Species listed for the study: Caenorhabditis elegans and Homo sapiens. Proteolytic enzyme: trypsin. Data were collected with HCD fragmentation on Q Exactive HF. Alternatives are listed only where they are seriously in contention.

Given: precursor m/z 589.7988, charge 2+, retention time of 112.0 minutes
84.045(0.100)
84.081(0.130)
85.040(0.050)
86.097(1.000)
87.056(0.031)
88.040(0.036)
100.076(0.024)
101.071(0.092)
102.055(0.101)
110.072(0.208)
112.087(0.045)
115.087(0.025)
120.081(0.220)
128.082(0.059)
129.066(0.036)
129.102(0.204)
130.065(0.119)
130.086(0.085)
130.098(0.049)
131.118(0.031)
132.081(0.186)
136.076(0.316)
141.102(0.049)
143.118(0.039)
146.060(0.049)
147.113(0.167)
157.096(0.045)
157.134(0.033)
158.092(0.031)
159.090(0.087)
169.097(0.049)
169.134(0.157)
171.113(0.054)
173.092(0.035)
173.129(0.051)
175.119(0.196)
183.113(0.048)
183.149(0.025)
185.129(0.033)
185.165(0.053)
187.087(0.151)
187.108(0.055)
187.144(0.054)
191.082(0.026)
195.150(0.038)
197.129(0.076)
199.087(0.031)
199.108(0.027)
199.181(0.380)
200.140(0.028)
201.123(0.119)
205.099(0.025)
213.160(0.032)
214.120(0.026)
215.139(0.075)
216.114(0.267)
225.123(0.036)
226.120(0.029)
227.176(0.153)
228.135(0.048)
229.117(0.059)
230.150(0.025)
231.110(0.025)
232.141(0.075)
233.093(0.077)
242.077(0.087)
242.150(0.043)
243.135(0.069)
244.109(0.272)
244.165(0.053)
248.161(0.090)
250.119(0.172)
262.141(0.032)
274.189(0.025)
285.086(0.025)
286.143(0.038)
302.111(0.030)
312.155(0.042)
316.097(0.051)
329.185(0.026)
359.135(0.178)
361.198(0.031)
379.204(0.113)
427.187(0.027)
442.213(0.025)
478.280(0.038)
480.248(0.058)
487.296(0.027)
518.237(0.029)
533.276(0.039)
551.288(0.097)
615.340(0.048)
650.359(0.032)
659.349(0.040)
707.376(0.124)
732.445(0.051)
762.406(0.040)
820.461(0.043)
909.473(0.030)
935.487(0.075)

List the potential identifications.
GWDLGVATMTK (prob. 99%)

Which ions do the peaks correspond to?
| m/z | ion |
|---|---|
| 84.081 | K-NH3 immonium |
| 86.097 | L/I immonium |
| 88.040 | D immonium |
| 129.102 | y1-H2O |
| 130.086 | y1-NH3 |
| 147.113 | y1 |
| 159.090 | W immonium |
| 216.114 | a2 |
| 228.135 | internal-GVA |
| 230.150 | y2-H2O |
| 244.109 | b2 |
| 248.161 | y2 |
| 329.185 | internal-GVAT |
| 359.135 | b3 |
| 379.204 | y3 |
| 480.248 | y4 |
| 533.276 | y5-H2O |
| 551.288 | y5 |
| 650.359 | y6 |
| 707.376 | y7 |
| 820.461 | y8 |
| 935.487 | y9 |

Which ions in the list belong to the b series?
b2 and b3.

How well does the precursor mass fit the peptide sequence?
A theoretical m/z of 589.7973 puts the error at +2.5 ppm.

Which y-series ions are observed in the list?
y1, y2, y3, y4, y5, y6, y7, y8 and y9.